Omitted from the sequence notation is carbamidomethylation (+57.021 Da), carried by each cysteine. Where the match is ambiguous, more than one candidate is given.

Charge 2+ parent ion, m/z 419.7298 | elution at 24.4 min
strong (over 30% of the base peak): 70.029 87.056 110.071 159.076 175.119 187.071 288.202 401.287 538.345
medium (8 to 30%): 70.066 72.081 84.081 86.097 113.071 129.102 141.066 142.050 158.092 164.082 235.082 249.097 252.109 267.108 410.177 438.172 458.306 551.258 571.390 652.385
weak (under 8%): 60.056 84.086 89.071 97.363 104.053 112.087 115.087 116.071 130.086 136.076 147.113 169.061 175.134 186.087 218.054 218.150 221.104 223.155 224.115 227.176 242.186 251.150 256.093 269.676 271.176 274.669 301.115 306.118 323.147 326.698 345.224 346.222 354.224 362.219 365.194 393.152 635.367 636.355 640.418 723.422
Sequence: DANIHIR
How sure: tentative, 55%
Could also be: DAINHIR (speculative, 20%); anything else (speculative, 25%)
Observed mass: 837.445 Da
Marked peaks for the first candidate: {"immonium L/I": 86.097, "immonium N": 87.056, "immonium H": 110.071, "immonium R-17": 112.087, "y1-17": 158.092, "a2": 159.076, "b2-18": 169.061, "y1": 175.119, "internal-AN": 186.087, "b2": 187.071, "internal-IH-28": 223.155, "internal-IH": 251.150, "y4^2": 269.676, "y2-17": 271.176, "y2": 288.202, "b3": 301.115, "y5^2": 326.698, "y6^2": 362.219, "internal-NIH": 365.194, "y4": 538.345, "b5": 551.258, "y5-17": 635.367, "y5": 652.385, "y6": 723.422}

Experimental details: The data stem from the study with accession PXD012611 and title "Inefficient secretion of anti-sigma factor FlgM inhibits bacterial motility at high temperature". The sample was obtained from Escherichia coli. The study compares the proteome and transcriptome of Escherichia coli grown at 37°C and at febrile 42°C to explain why motility drops at high temperature. Proteomes were measured by data-independent acquisition, with a project-specific spectral library built from a pooled peptide sample split into high-pH fractions. Proteolytic enzyme: trypsin. For these measurements the instrument was Q Exactive.